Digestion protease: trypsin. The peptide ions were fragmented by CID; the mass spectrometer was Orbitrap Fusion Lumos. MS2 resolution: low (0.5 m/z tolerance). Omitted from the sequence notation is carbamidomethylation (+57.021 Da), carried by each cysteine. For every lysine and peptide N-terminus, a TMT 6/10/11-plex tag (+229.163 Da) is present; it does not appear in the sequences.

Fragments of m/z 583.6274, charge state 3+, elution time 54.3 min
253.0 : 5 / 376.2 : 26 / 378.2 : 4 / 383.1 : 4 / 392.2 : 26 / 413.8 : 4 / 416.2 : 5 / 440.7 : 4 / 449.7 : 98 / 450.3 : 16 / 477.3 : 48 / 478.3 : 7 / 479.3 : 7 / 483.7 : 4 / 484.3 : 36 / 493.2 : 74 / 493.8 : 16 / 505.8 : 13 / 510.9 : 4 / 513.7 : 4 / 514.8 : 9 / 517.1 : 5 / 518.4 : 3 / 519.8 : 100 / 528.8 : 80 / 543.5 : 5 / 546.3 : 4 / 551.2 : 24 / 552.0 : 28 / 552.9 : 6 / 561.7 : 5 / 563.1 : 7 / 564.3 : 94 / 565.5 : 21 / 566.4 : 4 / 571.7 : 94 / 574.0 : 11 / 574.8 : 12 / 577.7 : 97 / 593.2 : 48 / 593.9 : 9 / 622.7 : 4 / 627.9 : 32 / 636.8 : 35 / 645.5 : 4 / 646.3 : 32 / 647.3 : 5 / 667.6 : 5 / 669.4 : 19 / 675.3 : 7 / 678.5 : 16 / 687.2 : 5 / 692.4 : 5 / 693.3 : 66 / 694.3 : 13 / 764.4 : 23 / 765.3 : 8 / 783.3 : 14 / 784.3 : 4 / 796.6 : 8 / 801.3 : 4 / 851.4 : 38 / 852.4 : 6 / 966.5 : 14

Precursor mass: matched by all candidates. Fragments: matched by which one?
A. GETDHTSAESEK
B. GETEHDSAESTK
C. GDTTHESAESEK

B
Number of matched b and y ions: 11 for A, 22 for B and 8 for C.

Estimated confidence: confident
Peak labels: 376.2 y1+, 392.2 b5++, 416.2 b2+, 440.7 b6-H2O++, 449.7 b6++, 477.3 y2+, 478.3 y2+ 13C, 483.7 y7++, 493.2 b7++, 519.8 b8-H2O++, 528.8 b8++, 546.3 y3-H2O+, 564.3 y3+, 577.7 parent-H2O+++, 593.2 b9++, 627.9 b10-H2O++, 636.8 b10++, 646.3 b4+, 647.3 b4+ 13C, 675.3 y4-H2O+, 678.5 b11-H2O++, 687.2 b11++, 693.3 y4+, 694.3 y4+ 13C, 764.4 y5+, 783.3 b5+, 784.3 b5+ 13C, 851.4 y6+, 852.4 y6+ 13C, 966.5 y7+